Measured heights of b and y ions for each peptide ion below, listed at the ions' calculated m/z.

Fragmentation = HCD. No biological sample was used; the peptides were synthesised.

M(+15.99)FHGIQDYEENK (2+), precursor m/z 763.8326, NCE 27
147.11 12 [y1+]
261.16 33 [y2+]
295.11 4 [b2+]
390.20 12 [y3+]
432.17 27 [b3+]
489.19 8 [b4+]
519.24 8 [y4+]
569.24 4 [b9++]
602.28 15 [b5+]
616.78 100 [y10++]
682.30 23 [y5+]
690.31 8 [y11++]
730.33 8 [b6+]
797.33 8 [y6+]
845.36 23 [b7+]
925.39 17 [y7+]
1008.42 12 [b8+]
1038.47 8 [y8+]
1095.50 50 [y9+]
1137.47 17 [b9+]
1232.55 17 [y10+]
1266.51 21 [b10+]
1380.55 6 [b11+]

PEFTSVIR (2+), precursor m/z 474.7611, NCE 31
175.12 10 [y1+]
227.10 42 [b2+]
288.20 2 [y2+]
374.17 5 [b3+]
387.27 3 [y3+]
474.30 15 [y4+]
575.35 33 [y5+]
722.42 100 [y6+]
851.46 63 [y7+]

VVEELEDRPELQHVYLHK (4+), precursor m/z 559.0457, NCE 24
147.11 2 [y1+]
199.14 20 [b2+]
328.19 1 [b3+]
512.28 1 [y12+++]
534.27 1 [b9++]
555.29 4 [y13+++]
560.32 2 [y4+]
592.98 5 [y14+++]
636.00 8 [y15+++]
659.39 1 [y5+]
679.01 100 [y16+++]
710.40 1 [y11++]
712.04 26 [y17+++]
767.91 1 [y12++]
832.43 2 [y13++]
888.97 4 [y14++]
953.49 2 [y15++]

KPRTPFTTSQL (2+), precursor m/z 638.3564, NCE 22
132.10 2 [y1+]
260.16 13 [y2+]
347.19 10 [y3+]
382.26 2 [b3+]
448.24 5 [y4+]
465.26 7 [b8++]
483.30 3 [b4+]
508.78 8 [b9++]
549.29 5 [y5+]
572.81 100 [b10++]
574.31 6 [y10++]
727.42 7 [b6+]
793.41 5 [y7+]
828.47 6 [b7+]
894.46 5 [y8+]
929.52 12 [b8+]
1016.55 15 [b9+]
1050.56 3 [y9+]
1147.61 12 [y10+]

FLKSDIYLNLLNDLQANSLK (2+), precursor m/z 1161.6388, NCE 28
532.31 33 [y5+]
591.31 67 [b5+]
704.40 100 [b6+]
867.46 67 [b7+]
888.48 33 [y8+]
980.55 67 [b8+]
1002.52 100 [y9+]
1031.56 100 [y18++]
1032.04 100 [b18++]
1094.59 33 [b9+]
1115.61 100 [y10+]
1228.69 67 [y11+]
1320.76 33 [b11+]
1342.73 100 [y12+]
1455.82 67 [y13+]
1618.88 33 [y14+]

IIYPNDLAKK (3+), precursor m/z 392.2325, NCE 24
147.11 7 [y1+]
227.18 17 [b2+]
230.17 1 [y4++]
275.21 2 [y2+]
344.70 2 [y6++]
346.24 6 [y3+]
390.24 2 [b3+]
393.23 77 [y7++]
459.33 4 [y4+]
474.76 100 [y8++]
531.30 7 [y9++]
574.36 5 [y5+]
688.40 15 [y6+]
716.36 1 [b6+]
785.45 51 [y7+]
948.51 1 [y8+]

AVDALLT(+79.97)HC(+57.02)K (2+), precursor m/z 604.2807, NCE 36
147.11 16 [y1+]
171.11 63 [b2+]
286.14 100 [b3+]
307.14 51 [y2+]
357.18 24 [b4+]
444.20 54 [y3+]
851.38 5 [y6+]
1037.45 12 [y8+]